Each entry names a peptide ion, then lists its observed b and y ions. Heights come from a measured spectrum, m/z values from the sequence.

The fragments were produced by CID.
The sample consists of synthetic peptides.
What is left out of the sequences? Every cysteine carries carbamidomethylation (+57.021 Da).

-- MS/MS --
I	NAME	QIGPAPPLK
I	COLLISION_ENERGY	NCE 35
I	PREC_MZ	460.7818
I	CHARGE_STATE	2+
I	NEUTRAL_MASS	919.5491
| m/z | Height | assignment |
| --- | --- | --- |
| 792.498 | 6 | y8 |
| 774.451 | 5 | b8 |
| 679.414 | 45 | y7 |
| 661.367 | 1 | b7 |
| 622.392 | 9 | y6 |
| 564.314 | 1 | b6 |
| 525.340 | 8 | y5 |
| 467.261 | 1 | b5 |
| 454.302 | 100 | y4 |
| 396.753 | 1 | y8++ |
| 396.224 | 2 | b4 |
| 357.250 | 5 | y3 |
| 340.211 | 37 | y7++ |
| 311.700 | 16 | y6++ |
| 299.171 | 3 | b3 |
| 263.173 | 2 | y5++ |
| 260.197 | 2 | y2 |
| 242.150 | 15 | b2 |
| 147.113 | 6 | y1 |

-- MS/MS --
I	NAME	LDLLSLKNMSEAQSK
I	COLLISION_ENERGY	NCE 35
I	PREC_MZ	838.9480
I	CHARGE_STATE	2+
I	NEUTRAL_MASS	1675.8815
| m/z | Height | assignment |
| --- | --- | --- |
| 1563.805 | 1 | y14 |
| 1530.783 | 15 | b14 |
| 1448.778 | 2 | y13 |
| 1443.751 | 12 | b13 |
| 1335.694 | 11 | y12 |
| 1315.693 | 4 | b12 |
| 1244.656 | 7 | b11 |
| 1222.610 | 31 | y11 |
| 1135.578 | 11 | y10 |
| 1115.613 | 8 | b10 |
| 1028.581 | 9 | b9 |
| 1022.494 | 29 | y9 |
| 897.540 | 2 | b8 |
| 894.399 | 42 | y8 |
| 783.497 | 6 | b7 |
| 782.406 | 9 | y14++ |
| 780.356 | 21 | y7 |
| 765.895 | 17 | b14++ |
| 724.893 | 100 | y13++ |
| 722.379 | 6 | b13++ |
| 668.350 | 10 | y12++ |
| 658.350 | 5 | b12++ |
| 655.403 | 12 | b6 |
| 649.315 | 18 | y6 |
| 611.808 | 18 | y11++ |
| 568.292 | 4 | y10++ |
| 562.283 | 8 | y5 |
| 558.310 | 2 | b10++ |
| 542.318 | 8 | b5 |
| 514.794 | 3 | b9++ |
| 511.750 | 5 | y9++ |
| 455.286 | 3 | b4 |
| 449.274 | 1 | b8++ |
| 447.703 | 1 | y8++ |
| 433.241 | 11 | y4 |
| 392.252 | 3 | b7++ |
| 362.203 | 3 | y3 |
| 342.202 | 10 | b3 |
| 234.145 | 1 | y2 |

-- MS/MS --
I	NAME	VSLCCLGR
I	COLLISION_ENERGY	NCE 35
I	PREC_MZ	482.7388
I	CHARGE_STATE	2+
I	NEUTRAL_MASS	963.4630
| m/z | Height | assignment |
| --- | --- | --- |
| 865.402 | 16 | y7 |
| 790.359 | 2 | b7 |
| 778.370 | 49 | y6 |
| 733.337 | 5 | b6 |
| 665.286 | 62 | y5 |
| 620.253 | 2 | b5 |
| 505.255 | 34 | y4 |
| 460.222 | 22 | b4 |
| 433.205 | 23 | y7++ |
| 389.689 | 100 | y6++ |
| 345.224 | 12 | y3 |
| 333.147 | 5 | y5++ |
| 300.192 | 3 | b3 |
| 253.131 | 1 | y4++ |
| 232.140 | 12 | y2 |
| 187.108 | 13 | b2 |
| 175.119 | 3 | y1 |

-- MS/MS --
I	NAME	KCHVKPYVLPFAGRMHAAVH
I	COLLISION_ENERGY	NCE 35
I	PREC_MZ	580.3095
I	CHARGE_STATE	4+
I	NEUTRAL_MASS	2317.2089
| m/z | Height | assignment |
| --- | --- | --- |
| 1440.782 | 1 | b12 |
| 1306.684 | 1 | y12 |
| 1222.677 | 1 | b10 |
| 1193.600 | 2 | y11 |
| 1125.624 | 6 | b9 |
| 1096.547 | 1 | y10 |
| 1095.564 | 1 | y19++ |
| 1032.543 | 2 | b18++ |
| 1015.549 | 1 | y18++ |
| 1012.540 | 4 | b8 |
| 961.506 | 3 | b16++ |
| 949.478 | 2 | y9 |
| 947.019 | 2 | y17++ |
| 913.471 | 6 | b7 |
| 897.485 | 7 | y16++ |
| 892.976 | 2 | b15++ |
| 878.441 | 2 | y8 |
| 833.438 | 46 | y15++ |
| 827.456 | 4 | b14++ |
| 821.420 | 8 | y7 |
| 784.911 | 15 | y14++ |
| 750.408 | 10 | b6 |
| 749.405 | 7 | b13++ |
| 730.712 | 70 | y19+++ |
| 721.720 | 61 | b19+++ |
| 720.895 | 3 | b12++ |
| 703.380 | 30 | y13++ |
| 688.698 | 62 | b18+++ |
| 685.376 | 18 | b11++ |
| 677.368 | 25 | y18+++ |
| 665.319 | 14 | y6 |
| 665.019 | 14 | b17+++ |
| 653.846 | 44 | y12++ |
| 653.355 | 44 | b5 |
| 641.340 | 26 | b16+++ |
| 631.682 | 5 | y17+++ |
| 611.842 | 6 | b10++ |
| 598.659 | 30 | y16+++ |
| 597.303 | 100 | y11++ |
| 595.653 | 3 | b15+++ |
| 563.315 | 55 | b9++ |
| 555.961 | 46 | y15+++ |
| 548.777 | 25 | y10++ |
| 534.278 | 58 | y5 |
| 525.260 | 27 | b4 |
| 506.773 | 11 | b8++ |
| 475.243 | 10 | y9++ |
| 469.256 | 4 | y13+++ |
| 457.253 | 9 | b11+++ |
| 457.239 | 9 | b7++ |
| 439.724 | 6 | y8++ |
| 436.233 | 6 | y12+++ |
| 426.192 | 7 | b3 |
| 411.214 | 4 | y7++ |
| 408.230 | 1 | b10+++ |
| 398.538 | 33 | y11+++ |
| 397.219 | 10 | y4 |
| 375.708 | 3 | b6++ |
| 366.187 | 1 | y10+++ |
| 338.185 | 1 | b8+++ |
| 333.163 | 1 | y6++ |
| 327.181 | 11 | b5++ |
| 326.182 | 4 | y3 |
| 317.164 | 3 | y9+++ |
| 305.162 | 1 | b7+++ |
| 293.485 | 2 | y8+++ |
| 289.133 | 5 | b2 |
| 274.478 | 1 | y7+++ |
| 267.643 | 1 | y5++ |
| 263.134 | 2 | b4++ |
| 255.145 | 5 | y2 |
| 222.444 | 1 | y6+++ |
| 199.113 | 1 | y4++ |
| 178.764 | 1 | y5+++ |

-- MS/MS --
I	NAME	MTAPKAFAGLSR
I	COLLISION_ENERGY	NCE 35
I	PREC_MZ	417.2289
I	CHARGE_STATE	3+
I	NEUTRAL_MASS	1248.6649
| m/z | Height | assignment |
| --- | --- | --- |
| 988.528 | 1 | b10 |
| 875.444 | 1 | b9 |
| 849.494 | 1 | y8 |
| 818.423 | 1 | b8 |
| 747.386 | 1 | b7 |
| 721.399 | 1 | y7 |
| 650.362 | 1 | y6 |
| 600.317 | 1 | b6 |
| 559.819 | 97 | y11++ |
| 529.280 | 1 | b5 |
| 509.296 | 100 | y10++ |
| 503.294 | 5 | y5 |
| 494.768 | 1 | b10++ |
| 473.777 | 29 | y9++ |
| 438.226 | 1 | b9++ |
| 432.257 | 12 | y4 |
| 425.251 | 2 | y8++ |
| 409.715 | 3 | b8++ |
| 401.185 | 10 | b4 |
| 375.235 | 2 | y3 |
| 374.197 | 3 | b7++ |
| 361.203 | 2 | y7++ |
| 325.685 | 1 | y6++ |
| 304.133 | 2 | b3 |
| 265.144 | 1 | b5++ |
| 252.150 | 2 | y5++ |
| 233.095 | 14 | b2 |
| 216.632 | 1 | y4++ |
| 188.121 | 1 | y3++ |
| 175.119 | 4 | y1 |
| 131.579 | 1 | y2++ |

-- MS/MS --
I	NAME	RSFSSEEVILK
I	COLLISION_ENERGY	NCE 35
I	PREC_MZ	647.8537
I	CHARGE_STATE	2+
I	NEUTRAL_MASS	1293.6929
| m/z | Height | assignment |
| --- | --- | --- |
| 1148.595 | 50 | b10 |
| 1138.599 | 5 | y10 |
| 1051.567 | 2 | y9 |
| 1035.510 | 100 | b9 |
| 922.427 | 81 | b8 |
| 904.499 | 3 | y8 |
| 823.358 | 65 | b7 |
| 817.467 | 1 | y7 |
| 730.435 | 1 | y6 |
| 694.315 | 15 | b6 |
| 601.392 | 11 | y5 |
| 574.801 | 3 | b10++ |
| 569.803 | 1 | y10++ |
| 565.273 | 3 | b5 |
| 526.287 | 1 | y9++ |
| 518.259 | 8 | b9++ |
| 478.241 | 2 | b4 |
| 472.349 | 21 | y4 |
| 461.717 | 17 | b8++ |
| 452.753 | 3 | y8++ |
| 412.183 | 6 | b7++ |
| 409.237 | 1 | y7++ |
| 391.209 | 1 | b3 |
| 373.281 | 12 | y3 |
| 347.661 | 1 | b6++ |
| 301.200 | 1 | y5++ |
| 283.140 | 1 | b5++ |
| 260.197 | 28 | y2 |
| 244.140 | 1 | b2 |

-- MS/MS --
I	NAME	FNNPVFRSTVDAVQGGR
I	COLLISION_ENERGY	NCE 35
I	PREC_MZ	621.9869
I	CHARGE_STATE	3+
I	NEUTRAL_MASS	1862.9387
| m/z | Height | assignment |
| --- | --- | --- |
| 1447.733 | 1 | b13 |
| 1348.664 | 1 | b12 |
| 1292.671 | 1 | y12 |
| 1277.627 | 1 | b11 |
| 1162.600 | 2 | b10 |
| 1145.602 | 1 | y11 |
| 1063.532 | 3 | b9 |
| 989.501 | 2 | y10 |
| 962.484 | 1 | b8 |
| 902.469 | 4 | y9 |
| 875.452 | 2 | b7 |
| 858.942 | 4 | y16++ |
| 845.421 | 2 | b16++ |
| 816.910 | 1 | b15++ |
| 801.921 | 55 | y15++ |
| 801.421 | 55 | y8 |
| 788.399 | 12 | b14++ |
| 744.900 | 100 | y14++ |
| 724.370 | 16 | b13++ |
| 719.351 | 3 | b6 |
| 702.353 | 46 | y7 |
| 696.373 | 3 | y13++ |
| 674.836 | 20 | b12++ |
| 646.839 | 11 | y12++ |
| 639.317 | 10 | b11++ |
| 587.326 | 18 | y6 |
| 581.804 | 24 | b10++ |
| 573.305 | 32 | y11++ |
| 532.270 | 17 | b9++ |
| 516.289 | 25 | y5 |
| 495.254 | 1 | y10++ |
| 473.214 | 3 | b4 |
| 438.230 | 3 | b7++ |
| 417.220 | 29 | y4 |
| 401.214 | 5 | y8++ |
| 376.162 | 8 | b3 |
| 351.680 | 1 | y7++ |
| 294.167 | 1 | y6++ |
| 289.162 | 12 | y3 |
| 262.119 | 20 | b2 |
| 258.648 | 1 | y5++ |
| 232.140 | 1 | y2 |
| 209.114 | 1 | y4++ |
| 175.119 | 1 | y1 |

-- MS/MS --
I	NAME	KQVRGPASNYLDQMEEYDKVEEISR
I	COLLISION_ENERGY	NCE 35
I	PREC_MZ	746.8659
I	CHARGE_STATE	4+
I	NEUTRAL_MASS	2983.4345
| m/z | Height | assignment |
| --- | --- | --- |
| 1655.758 | 1 | y13 |
| 1527.700 | 1 | y12 |
| 1396.659 | 2 | y11 |
| 1364.648 | 1 | y23++ |
| 1329.691 | 3 | b12 |
| 1305.611 | 1 | b22++ |
| 1267.616 | 7 | y10 |
| 1241.089 | 2 | b21++ |
| 1237.063 | 1 | y21++ |
| 1214.664 | 4 | b11 |
| 1208.552 | 2 | y20++ |
| 1176.568 | 1 | b20++ |
| 1160.026 | 4 | y19++ |
| 1138.574 | 11 | y9 |
| 1127.034 | 5 | b19++ |
| 1101.580 | 6 | b10 |
| 1080.991 | 8 | y17++ |
| 1062.986 | 19 | b18++ |
| 1023.970 | 15 | y16++ |
| 1005.473 | 16 | b17++ |
| 975.511 | 11 | y8 |
| 952.787 | 35 | y24+++ |
| 942.438 | 82 | y15++ |
| 938.517 | 11 | b9 |
| 937.448 | 4 | b24+++ |
| 923.941 | 12 | b16++ |
| 910.101 | 55 | y23+++ |
| 908.438 | 8 | b23+++ |
| 885.896 | 100 | y14++ |
| 877.078 | 21 | y22+++ |
| 870.743 | 16 | b22+++ |
| 860.484 | 24 | y7 |
| 859.420 | 20 | b15++ |
| 828.383 | 28 | y13++ |
| 827.729 | 15 | b21+++ |
| 825.044 | 5 | y21+++ |
| 824.474 | 7 | b8 |
| 773.686 | 4 | y19+++ |
| 764.353 | 24 | y12++ |
| 751.692 | 1 | b19+++ |
| 737.442 | 72 | b7 |
| 732.389 | 47 | y6 |
| 729.378 | 43 | b13++ |
| 708.993 | 20 | b18+++ |
| 698.833 | 30 | y11++ |
| 666.405 | 19 | b6 |
| 665.349 | 27 | b12++ |
| 634.312 | 31 | y10++ |
| 633.320 | 35 | y5 |
| 628.628 | 4 | y15+++ |
| 616.297 | 10 | b16+++ |
| 607.836 | 27 | b11++ |
| 573.282 | 4 | b15+++ |
| 569.791 | 11 | y9++ |
| 569.352 | 11 | b5 |
| 552.591 | 6 | y13+++ |
| 551.294 | 26 | b10++ |
| 530.268 | 5 | b14+++ |
| 512.330 | 6 | b4 |
| 504.278 | 17 | y4 |
| 488.259 | 6 | y8++ |
| 486.588 | 2 | b13+++ |
| 469.762 | 6 | b9++ |
| 466.225 | 3 | y11+++ |
| 430.745 | 17 | y7++ |
| 423.210 | 4 | y10+++ |
| 412.741 | 6 | b8++ |
| 380.196 | 1 | y9+++ |
| 375.235 | 11 | y3 |
| 369.224 | 3 | b7++ |
| 367.865 | 2 | b10+++ |
| 366.698 | 1 | y6++ |
| 356.229 | 3 | b3 |
| 333.706 | 2 | b6++ |
| 325.842 | 2 | y8+++ |
| 313.510 | 2 | b9+++ |
| 287.499 | 1 | y7+++ |
| 285.180 | 1 | b5++ |
| 275.496 | 1 | b8+++ |
| 262.151 | 3 | y2 |
| 257.161 | 1 | b2 |
| 256.669 | 1 | b4++ |
| 252.642 | 1 | y4++ |
| 246.485 | 1 | b7+++ |